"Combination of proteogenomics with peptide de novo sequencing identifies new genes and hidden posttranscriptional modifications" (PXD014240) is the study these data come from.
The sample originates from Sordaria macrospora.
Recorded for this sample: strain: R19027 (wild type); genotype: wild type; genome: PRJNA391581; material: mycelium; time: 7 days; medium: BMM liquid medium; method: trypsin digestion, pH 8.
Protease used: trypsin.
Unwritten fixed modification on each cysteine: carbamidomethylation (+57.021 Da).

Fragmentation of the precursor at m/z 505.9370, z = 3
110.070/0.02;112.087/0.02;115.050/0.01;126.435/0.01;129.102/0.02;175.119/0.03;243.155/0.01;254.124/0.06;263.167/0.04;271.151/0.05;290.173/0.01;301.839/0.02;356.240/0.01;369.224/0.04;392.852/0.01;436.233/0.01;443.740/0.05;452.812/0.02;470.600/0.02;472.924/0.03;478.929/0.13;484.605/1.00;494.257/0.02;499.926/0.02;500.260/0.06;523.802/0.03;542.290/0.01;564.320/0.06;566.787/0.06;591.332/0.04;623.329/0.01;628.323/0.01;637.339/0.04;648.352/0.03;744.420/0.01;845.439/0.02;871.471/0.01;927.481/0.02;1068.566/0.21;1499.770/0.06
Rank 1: GGRLPM[+15.9949]PHERPPR
Confidence: 99%
Other contenders: none close
Precursor mass error: +0.2 ppm
Intensity explained: 74%
Species: Sordaria macrospora
Interpreted peaks:
  110.070 imm. H
  112.087 imm. R-NH3
  115.050 b2+
  175.119 y1+
  243.155 a3+
  254.124 b3-NH3+
  263.167 y4++
  271.151 b3+
  369.224 y3+
  436.233 y7-NH3++
  484.605 p-CH4SO+++
  500.260 p-NH3+++
  566.787 y9++
  591.332 y10-CH4SO++
  623.329 y10++
  628.323 b6+
  637.339 y5-NH3+
  927.481 b9-CH4SO+
  1068.566 y9-CH4SO+